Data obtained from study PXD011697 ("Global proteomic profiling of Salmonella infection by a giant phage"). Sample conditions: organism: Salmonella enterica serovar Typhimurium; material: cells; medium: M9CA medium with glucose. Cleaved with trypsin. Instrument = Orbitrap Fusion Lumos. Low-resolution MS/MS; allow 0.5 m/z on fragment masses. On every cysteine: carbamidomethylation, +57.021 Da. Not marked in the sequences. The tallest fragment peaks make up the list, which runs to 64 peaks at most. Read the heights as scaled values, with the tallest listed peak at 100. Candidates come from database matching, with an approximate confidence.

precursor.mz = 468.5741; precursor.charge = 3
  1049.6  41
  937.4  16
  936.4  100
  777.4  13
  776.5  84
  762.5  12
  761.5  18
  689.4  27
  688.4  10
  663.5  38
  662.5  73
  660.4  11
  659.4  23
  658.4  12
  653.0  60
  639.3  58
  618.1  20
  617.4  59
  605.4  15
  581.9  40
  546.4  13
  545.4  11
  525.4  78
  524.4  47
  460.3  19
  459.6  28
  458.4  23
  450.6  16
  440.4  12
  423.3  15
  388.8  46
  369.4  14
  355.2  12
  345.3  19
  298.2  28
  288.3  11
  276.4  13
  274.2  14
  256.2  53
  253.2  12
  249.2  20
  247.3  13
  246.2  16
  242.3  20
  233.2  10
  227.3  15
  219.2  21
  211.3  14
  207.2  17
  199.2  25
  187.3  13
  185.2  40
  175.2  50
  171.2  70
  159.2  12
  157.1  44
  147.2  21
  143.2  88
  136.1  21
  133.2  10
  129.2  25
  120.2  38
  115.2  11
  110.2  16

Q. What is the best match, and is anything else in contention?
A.
* VAALLCHDTFTR	secure

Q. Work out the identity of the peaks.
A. {"y7": 936.4, "a2": 143.2, "y6": 776.5, "y8^2+": 525.4, "b2": 171.2, "y11^2+": 653.0, "y10^2+": 617.4, "y5": 639.3, "y1": 175.2, "y4": 524.4, "y6^2+": 388.8, "y1-H2O": 157.1, "y8": 1049.6, "y9^2+": 581.9, "imm F": 120.2, "b3": 242.3, "y7 M+1": 937.4, "imm H": 110.2, "y3": 423.3, "y6 M+1": 777.4, "y2": 276.4, "b4": 355.2, "a5": 440.4}

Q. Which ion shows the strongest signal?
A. m/z 936.4 is assigned as y7, that is, the last 7 residues (CHDTFTR), charge 1+.

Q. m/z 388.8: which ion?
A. At m/z 388.8 the ion is y6^2+, which denotes the last 6 residues (HDTFTR), charge 2+.